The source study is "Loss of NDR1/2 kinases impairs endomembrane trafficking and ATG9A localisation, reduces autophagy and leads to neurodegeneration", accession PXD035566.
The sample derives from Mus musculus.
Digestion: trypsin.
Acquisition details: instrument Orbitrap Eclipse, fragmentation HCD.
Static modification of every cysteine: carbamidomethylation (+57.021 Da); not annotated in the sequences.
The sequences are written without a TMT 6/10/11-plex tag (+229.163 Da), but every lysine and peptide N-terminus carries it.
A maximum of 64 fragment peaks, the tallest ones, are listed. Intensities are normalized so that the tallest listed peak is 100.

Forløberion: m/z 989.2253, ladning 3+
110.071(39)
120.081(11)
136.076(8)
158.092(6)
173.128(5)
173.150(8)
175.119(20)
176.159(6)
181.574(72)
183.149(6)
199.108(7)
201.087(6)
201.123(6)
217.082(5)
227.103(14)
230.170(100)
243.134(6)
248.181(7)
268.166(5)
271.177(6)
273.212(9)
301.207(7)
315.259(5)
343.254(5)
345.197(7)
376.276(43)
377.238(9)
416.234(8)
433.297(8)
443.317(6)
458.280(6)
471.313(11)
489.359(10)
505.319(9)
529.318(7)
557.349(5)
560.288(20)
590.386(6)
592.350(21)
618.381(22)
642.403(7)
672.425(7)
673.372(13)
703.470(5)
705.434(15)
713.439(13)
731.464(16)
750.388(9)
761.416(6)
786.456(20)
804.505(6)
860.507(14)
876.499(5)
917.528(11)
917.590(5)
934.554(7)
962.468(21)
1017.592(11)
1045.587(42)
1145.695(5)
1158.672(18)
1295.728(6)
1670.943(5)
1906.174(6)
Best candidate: AGLFLEGQIHPELEGVEIVISEK
Confidence: almost certain, 99%
Not ruled out: n/a
Modified residues: only the fixed ones | Elemental formula: C130[13C]8H223N29[15N]2O40 | Monoisotopic mass: 2964.6578 Da | Cleavages seen: 17 of 22 | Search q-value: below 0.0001 | Taxon: Mus musculus | Neutral mass: 2964.654 Da | Order not fixed by the main ion series: G2-L3, P11-E12, L13-G15, V16-E17
Peak labels: 110.071 (H immonium), 120.081 (F immonium), 230.170 (tag ion), 273.212 (a1), 301.207 (b1), 376.276 (y1), 443.317 (a3), 471.313 (b3), 505.319 (y2), 590.386 (a4), 592.350 (y3), 618.381 (b4), 703.470 (a5), 705.434 (y4), 731.464 (b5), 761.416 (b12++), 804.505 (y5), 860.507 (b6), 917.528 (b7), 917.590 (y6), 1017.592 (a8), 1045.587 (b8), 1145.695 (y8), 1158.672 (b9), 1295.728 (b10), 1670.943 (y13)